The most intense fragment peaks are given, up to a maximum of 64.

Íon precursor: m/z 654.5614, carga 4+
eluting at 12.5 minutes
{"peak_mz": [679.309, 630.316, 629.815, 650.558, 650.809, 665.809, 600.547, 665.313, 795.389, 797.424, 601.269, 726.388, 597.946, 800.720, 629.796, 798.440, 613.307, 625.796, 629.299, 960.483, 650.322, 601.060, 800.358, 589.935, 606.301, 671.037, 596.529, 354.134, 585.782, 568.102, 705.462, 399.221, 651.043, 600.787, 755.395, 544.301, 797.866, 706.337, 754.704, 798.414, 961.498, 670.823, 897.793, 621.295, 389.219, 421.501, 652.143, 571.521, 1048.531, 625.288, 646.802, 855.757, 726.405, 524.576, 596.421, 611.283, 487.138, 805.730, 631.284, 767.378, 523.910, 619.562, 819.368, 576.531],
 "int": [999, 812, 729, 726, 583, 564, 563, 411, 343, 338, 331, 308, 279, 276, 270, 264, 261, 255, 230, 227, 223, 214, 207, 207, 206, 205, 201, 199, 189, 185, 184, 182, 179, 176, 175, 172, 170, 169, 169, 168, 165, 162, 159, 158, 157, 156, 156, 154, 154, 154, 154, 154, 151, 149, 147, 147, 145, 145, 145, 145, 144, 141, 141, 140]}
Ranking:
#1 TDHFQYSRQGHPNSYALSRHDV	90%
Matched intensity: 29% | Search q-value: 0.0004 | Protein match: Solute carrier family 35 member E1 (Slc35e1, Q8CD26) | Protein positions: 388-409 | Organism: Mus musculus | Order not fixed by the main ion series: D2-H3, F4-H11, P12-S14, S18-V22
Annotated peaks: 354.134 b3, 399.221 y7++, 613.307 y5, 621.295 y11-NH3++, 629.299 y21++++, 629.815 y11++, 630.316 y11++ isotope, 679.309 b11++, 726.388 y6, 754.704 y19+++, 797.424 y7, 819.368 b14-H2O++, 960.483 y8

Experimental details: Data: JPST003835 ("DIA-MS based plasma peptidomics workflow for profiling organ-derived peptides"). The biological material was derived from Mus musculus. Sample details: material: liver; extract: endogenous peptide extract. Peptides analyzed as is, no protease digest. The peptides were measured on timsTOF HT.